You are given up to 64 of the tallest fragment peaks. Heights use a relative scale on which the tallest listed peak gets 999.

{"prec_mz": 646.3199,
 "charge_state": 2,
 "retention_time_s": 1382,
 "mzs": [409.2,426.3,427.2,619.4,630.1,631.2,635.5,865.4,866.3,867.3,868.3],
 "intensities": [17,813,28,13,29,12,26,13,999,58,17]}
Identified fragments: 426.3: y4+, 866.3: b5+, 427.2: y4+ isotope, 867.3: b5+ isotope
Top hit: (tmt)-DGYWDPGPR
Confidence: 0.60
Observed mass: 1290.625 Da

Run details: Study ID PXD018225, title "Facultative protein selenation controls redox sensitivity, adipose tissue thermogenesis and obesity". Taxonomy: Mus musculus. The digest was prepared with trypsin. Setup: LTQ Orbitrap Velos, CID. Fragment m/z values are accurate only to about 0.5.